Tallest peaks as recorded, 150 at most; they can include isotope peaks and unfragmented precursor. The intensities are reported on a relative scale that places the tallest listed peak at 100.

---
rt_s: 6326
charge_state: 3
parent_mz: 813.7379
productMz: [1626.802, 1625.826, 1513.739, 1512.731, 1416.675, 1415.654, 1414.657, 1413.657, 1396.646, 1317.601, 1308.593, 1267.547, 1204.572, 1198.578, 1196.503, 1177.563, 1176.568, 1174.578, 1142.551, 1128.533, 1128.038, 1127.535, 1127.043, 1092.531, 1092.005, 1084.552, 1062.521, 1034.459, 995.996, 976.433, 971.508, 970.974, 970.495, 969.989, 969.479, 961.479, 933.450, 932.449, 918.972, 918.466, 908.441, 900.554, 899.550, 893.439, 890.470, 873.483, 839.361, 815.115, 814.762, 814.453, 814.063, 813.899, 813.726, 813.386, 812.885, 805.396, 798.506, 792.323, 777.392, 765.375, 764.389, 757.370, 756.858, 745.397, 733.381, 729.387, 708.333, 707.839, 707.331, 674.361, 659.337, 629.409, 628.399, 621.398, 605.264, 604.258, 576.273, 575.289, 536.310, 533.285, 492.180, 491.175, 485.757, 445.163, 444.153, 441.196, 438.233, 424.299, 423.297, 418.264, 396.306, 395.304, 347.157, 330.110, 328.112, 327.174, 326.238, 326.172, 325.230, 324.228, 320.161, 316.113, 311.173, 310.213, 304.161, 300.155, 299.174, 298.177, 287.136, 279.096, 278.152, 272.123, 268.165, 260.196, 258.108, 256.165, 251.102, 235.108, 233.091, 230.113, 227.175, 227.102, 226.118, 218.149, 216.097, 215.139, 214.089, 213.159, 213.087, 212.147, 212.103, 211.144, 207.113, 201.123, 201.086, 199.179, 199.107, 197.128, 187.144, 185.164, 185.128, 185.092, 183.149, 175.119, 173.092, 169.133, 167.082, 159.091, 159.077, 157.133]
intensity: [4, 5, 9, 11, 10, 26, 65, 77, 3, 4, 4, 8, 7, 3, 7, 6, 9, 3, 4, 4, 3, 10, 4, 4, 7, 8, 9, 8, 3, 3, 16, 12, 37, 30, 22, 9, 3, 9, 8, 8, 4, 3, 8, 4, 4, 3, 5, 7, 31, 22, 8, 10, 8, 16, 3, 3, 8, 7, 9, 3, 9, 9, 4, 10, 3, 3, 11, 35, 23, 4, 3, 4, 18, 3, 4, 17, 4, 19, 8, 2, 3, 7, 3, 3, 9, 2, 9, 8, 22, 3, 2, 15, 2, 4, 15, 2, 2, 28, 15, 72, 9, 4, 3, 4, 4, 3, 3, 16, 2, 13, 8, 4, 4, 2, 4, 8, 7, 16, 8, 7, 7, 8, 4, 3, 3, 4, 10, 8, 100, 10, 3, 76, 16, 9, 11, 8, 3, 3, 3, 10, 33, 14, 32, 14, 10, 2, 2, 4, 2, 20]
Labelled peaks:
201.123 y(2)-NH3
218.149 y(2)
251.102 a(2)
279.096 b(2)
438.233 y(4)
485.757 y(9)²⁺
491.175 b(4)
492.180 b(4) isotope
575.289 y(5)
604.258 b(5)
605.264 b(5) isotope
674.361 y(6)
707.331 y(13)²⁺
707.839 y(13)²⁺ isotope
745.397 y(7)
756.858 y(14)²⁺
918.466 y(17)²⁺
918.972 y(17)²⁺ isotope
1084.552 y(10)
1413.657 y(13)
1414.657 y(13) isotope
1415.654 y(13) 2nd isotope
1512.731 y(14)
1513.739 y(14) isotope
Proposed sequence: YDPDIPLIVPECNPQAVHGYAK
Match confidence: high, 99%
Other contenders: nothing close
Modified residues: none
Chemical formula: C111H167N27O33S
Theoretical neutral mass: 2438.1940 Da
Explained intensity: 23%
Bond coverage: 12 of 21
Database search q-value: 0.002
From protein: Aspartate-semialdehyde dehydrogenase (asd, Q5LM52)
Protein's organism: Ruegeria pomeroyi
Neutral mass: 2438.192 Da

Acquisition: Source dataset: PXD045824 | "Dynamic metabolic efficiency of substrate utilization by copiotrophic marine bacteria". Species in the dataset: Alteromonas macleodii and Ruegeria pomeroyi DSS-3. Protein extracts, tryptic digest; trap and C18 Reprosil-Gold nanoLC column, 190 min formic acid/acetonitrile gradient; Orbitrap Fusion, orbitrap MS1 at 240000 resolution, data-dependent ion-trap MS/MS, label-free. Experimental condition: strain: DSS-3; material: cells; medium: acetate. enzyme=trypsin. The peptides were measured on Orbitrap Fusion.